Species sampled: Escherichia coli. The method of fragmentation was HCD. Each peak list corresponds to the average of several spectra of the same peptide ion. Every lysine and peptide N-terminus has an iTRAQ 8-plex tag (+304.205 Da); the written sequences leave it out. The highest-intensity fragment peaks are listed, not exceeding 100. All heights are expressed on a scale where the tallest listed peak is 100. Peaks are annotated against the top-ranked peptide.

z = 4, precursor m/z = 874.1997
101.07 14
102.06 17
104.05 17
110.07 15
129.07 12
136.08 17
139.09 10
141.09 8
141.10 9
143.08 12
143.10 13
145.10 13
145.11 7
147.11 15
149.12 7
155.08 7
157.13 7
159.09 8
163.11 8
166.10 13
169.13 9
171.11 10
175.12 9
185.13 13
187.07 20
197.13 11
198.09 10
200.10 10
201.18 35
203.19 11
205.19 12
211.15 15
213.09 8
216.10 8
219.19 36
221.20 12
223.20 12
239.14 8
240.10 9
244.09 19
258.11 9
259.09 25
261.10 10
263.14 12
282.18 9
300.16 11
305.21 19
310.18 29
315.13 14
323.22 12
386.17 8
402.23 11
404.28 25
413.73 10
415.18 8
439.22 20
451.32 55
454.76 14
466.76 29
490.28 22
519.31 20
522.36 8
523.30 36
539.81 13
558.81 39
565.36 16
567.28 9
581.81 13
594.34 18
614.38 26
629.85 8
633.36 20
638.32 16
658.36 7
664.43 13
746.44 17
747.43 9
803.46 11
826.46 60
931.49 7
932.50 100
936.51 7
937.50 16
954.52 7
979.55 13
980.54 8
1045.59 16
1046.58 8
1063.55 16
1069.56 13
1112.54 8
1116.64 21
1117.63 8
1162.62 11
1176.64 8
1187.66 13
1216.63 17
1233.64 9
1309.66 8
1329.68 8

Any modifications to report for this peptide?
Yes, the peptide carries deamidation on N2.

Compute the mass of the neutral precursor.
Neutral mass: 3492.770 Da; formula: (m/z − 1.00728) × 4.

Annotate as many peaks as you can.
451.32 (y(1) +K), 614.38 (y(2) +Y), 826.46 (y(4) +PD), 413.73 (y(4)^2), 954.52 (y(5) +Q), 1069.56 (y(6) +D), 1216.63 (y(7) +F), 1329.68 (y(8) +I), 931.49 (y(14)^2), 404.28 (b(1) +V), 519.31 (b(2) +N(deam)), 633.36 (b(3) +N), 746.44 (b(4) +I), 803.46 (b(5) +G), 932.50 (b(6) +E), 1045.59 (b(7) +I), 1116.64 (b(8) +A), 1187.66 (b(9) +A), 936.51 (y(5)-18), 937.50 (y(5)-17), 198.09 (internal AGS-18), 200.10 (internal AAG), 216.10 (internal AGS), 244.09 (internal GAD), 300.16 (internal IGE), 315.13 (internal AGAD), 101.07 (immonium Q), 102.06 (immonium E), 104.05 (immonium M), 136.08 (immonium Y), 305.21 (intact tag), 1117.63 (b(8) 13C)

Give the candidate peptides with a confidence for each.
{"VN(deam)NIGEIAAAGADMFVAGSAIFDQPDYK": "90%", "VNN(deam)IGEIAAAGADMFVAGSAIFDQPDYK": "10%"}
The fragments leave the site open.

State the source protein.
Ribulose-phosphate 3-epimerase (rpe, P0AG07), residues 182 to 209.

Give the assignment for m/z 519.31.
mz=519.31; ion=b(2); description=the first 2 residues (VN), charge 1+